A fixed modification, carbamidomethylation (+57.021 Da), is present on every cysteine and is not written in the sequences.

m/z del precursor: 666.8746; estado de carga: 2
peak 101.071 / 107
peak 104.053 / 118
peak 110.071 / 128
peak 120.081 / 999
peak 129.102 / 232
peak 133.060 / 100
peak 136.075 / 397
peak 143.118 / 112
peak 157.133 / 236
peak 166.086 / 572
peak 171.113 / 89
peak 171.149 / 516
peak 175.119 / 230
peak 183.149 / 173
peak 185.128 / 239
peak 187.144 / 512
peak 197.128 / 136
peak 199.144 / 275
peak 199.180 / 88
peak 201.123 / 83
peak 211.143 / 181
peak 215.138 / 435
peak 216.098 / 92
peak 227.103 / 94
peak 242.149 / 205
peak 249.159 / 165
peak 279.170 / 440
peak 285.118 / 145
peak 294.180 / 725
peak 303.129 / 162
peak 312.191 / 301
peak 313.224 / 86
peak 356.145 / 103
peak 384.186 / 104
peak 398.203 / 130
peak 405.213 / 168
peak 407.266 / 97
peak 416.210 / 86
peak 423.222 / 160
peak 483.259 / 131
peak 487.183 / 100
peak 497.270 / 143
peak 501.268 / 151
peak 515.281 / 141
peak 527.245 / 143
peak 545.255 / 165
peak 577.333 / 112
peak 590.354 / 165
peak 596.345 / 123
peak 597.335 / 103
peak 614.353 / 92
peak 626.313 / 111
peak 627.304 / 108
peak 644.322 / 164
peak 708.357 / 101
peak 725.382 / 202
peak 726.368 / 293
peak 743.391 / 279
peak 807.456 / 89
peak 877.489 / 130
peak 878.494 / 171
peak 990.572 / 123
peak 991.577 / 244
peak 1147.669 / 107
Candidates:
1. VVSNTIEPLTLF (prob. 0.99)
PTMs: none; Molecular formula: C62H101N13O19; Monoisotopic mass: 1331.7337 Da; Share of listed intensity explained: 43%; Cleavages seen: 6 of 11; Source protein: Microtubule-associated protein 1A (Map1a, Q9QYR6); Protein positions: 179-190; Taxon: Mus musculus; Measured neutral mass: 1331.735 Da; Order not shown by the fragments: S3-T5, P8-T10
What each peak is:
- imm. F, 120.081
- internal PLT-H2O, 294.180
- y1, 166.086
- a2, 171.149
- y2, 279.170
- internal PLT, 312.191
- b7-NH3, 726.368
- b7, 743.391
- b2, 199.144
- b7-H2O, 725.382
- y5, 590.354
- internal SNT, 303.129
- b5, 501.268
- internal SNT-H2O, 285.118
- b5-H2O, 483.259
- b6, 614.353
- internal SNTI, 416.210

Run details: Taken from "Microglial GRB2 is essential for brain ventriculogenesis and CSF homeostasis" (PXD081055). The sample was sourced from Mus musculus. Experimental condition: material: whole brain; genotype: wild type (Grb2 fl/fl control). Protease for the digest: trypsin. Fragmentation was carried out by HCD, with Q Exactive Plus as the instrument.